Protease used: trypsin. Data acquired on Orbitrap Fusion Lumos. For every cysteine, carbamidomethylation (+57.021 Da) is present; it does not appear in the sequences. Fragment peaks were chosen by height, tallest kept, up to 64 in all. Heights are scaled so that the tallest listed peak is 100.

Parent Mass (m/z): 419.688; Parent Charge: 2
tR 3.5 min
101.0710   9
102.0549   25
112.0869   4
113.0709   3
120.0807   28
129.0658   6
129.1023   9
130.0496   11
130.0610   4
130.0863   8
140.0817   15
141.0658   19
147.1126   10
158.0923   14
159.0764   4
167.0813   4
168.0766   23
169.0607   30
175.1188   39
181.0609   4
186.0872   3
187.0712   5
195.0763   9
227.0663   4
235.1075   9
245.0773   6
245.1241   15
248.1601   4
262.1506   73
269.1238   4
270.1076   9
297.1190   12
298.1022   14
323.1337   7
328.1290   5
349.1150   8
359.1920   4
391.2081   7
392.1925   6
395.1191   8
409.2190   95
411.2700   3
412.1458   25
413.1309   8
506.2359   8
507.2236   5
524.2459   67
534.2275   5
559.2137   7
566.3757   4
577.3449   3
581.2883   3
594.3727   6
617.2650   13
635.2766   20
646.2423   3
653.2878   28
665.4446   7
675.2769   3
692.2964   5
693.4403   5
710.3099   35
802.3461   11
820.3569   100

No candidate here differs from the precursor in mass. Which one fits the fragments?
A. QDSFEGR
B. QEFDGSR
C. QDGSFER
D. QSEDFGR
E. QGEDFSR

Answer: E
b and y ions that find a matching peak: 2 for A, 3 for B, 2 for C, 2 for D and 7 for E.

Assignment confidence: firm
Marked peaks: [(101.0710, "a1"), (102.0549, "imm(E)"), (112.0869, "imm(R-NH3)"), (120.0807, "imm(F)"), (158.0923, "a2"), (159.0764, "GE-CO internal"), (168.0766, "b2-H2O"), (169.0607, "b2-NH3"), (175.1188, "y1"), (186.0872, "b2"), (187.0712, "GE internal"), (227.0663, "ED-H2O internal"), (235.1075, "FS internal"), (245.0773, "ED internal"), (245.1241, "y2-NH3"), (262.1506, "y2"), (297.1190, "b3-H2O"), (298.1022, "b3-NH3"), (391.2081, "y3-H2O"), (392.1925, "y3-NH3"), (409.2190, "y3"), (412.1458, "b4-H2O"), (413.1309, "b4-NH3"), (506.2359, "y4-H2O"), (507.2236, "y4-NH3"), (524.2459, "y4"), (559.2137, "b5-H2O"), (635.2766, "y5-H2O"), (646.2423, "b6-H2O"), (653.2878, "y5"), (692.2964, "y6-H2O"), (710.3099, "y6")]